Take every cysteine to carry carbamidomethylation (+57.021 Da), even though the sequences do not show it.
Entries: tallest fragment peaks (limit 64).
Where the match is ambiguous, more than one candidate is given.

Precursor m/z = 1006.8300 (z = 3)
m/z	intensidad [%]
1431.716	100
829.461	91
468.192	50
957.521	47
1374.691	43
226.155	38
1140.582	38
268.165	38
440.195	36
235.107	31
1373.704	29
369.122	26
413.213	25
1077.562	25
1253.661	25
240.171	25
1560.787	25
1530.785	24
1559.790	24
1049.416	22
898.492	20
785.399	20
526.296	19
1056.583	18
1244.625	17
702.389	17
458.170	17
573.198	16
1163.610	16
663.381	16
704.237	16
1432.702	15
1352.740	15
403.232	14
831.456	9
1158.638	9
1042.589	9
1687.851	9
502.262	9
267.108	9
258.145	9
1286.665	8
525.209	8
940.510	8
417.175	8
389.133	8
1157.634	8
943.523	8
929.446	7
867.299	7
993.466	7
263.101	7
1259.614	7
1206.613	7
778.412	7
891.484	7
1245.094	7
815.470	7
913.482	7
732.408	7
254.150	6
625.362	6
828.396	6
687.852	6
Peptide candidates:
1) DFPGIYTTINAHQWSETVQPIMEALR via the M+1 peak, more likely than not, 65%
2) DFPGIYTTIN(deam)AHQWSETVQPIMEALR, less likely, 20%
Organism: Homo sapiens; Observed mass: 3017.468 Da (M+1 peak)
Explained peaks (top candidate):
a2+: 235.11
b2+: 263.10
PGI internal: 268.17
b4+: 417.18
y6+: 732.41
y7+: 829.46
y8-NH3+: 940.51
y8+: 957.52
y9+: 1056.58
y10+: 1157.63
y10+ isotope: 1158.64
y21++: 1244.63
y11+: 1286.67
y12+: 1373.70
y13+: 1559.79
y13+ isotope: 1560.79
y14+: 1687.85

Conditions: The material is from Homo sapiens. Sample conditions: material: colon mucosa biopsy (sigmoid); clinical group: healthy control; method: nanoLC C18, Q Exactive Plus, positive DDA, label-free. enzyme=trypsin. Acquired with HCD fragmentation.